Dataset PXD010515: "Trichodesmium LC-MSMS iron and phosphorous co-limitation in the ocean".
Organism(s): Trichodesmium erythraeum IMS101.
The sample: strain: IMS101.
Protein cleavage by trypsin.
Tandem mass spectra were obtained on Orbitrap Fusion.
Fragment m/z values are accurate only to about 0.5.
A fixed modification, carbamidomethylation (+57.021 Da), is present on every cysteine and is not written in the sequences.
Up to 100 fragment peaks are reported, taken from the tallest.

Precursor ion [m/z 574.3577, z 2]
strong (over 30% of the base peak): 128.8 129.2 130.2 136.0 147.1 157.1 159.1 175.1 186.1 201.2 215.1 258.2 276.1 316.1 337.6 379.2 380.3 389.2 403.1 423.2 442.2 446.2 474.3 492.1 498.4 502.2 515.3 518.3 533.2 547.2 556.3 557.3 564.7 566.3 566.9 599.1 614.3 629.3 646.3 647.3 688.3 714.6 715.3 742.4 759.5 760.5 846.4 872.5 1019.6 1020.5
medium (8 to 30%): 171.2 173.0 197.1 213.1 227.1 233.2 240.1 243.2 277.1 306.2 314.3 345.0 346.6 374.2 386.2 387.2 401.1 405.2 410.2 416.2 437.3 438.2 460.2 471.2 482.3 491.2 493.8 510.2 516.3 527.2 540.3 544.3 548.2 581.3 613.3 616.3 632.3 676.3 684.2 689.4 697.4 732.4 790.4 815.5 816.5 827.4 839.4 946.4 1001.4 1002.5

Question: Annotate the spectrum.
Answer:
m/z 147.1: y_1
m/z 186.1: b_2
m/z 276.1: y_2
m/z 316.1: b_3-NH3
m/z 389.2: y_3
m/z 416.2: b_4-H2O
m/z 502.2: y_4
m/z 515.3: b_5-H2O
m/z 533.2: b_5
m/z 646.3: b_6
m/z 714.6: y_6
m/z 759.5: b_7
m/z 760.5: b_7 isotope
m/z 815.5: y_7
m/z 872.5: b_8
m/z 1019.6: y_9
m/z 1020.5: y_9 isotope

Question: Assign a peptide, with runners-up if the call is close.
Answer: KGFTVLLLEK
Assignment confidence: firm

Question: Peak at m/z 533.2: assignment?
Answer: For m/z 533.2, the assignment is b_5: the first 5 residues (KGFTV), charge 1+.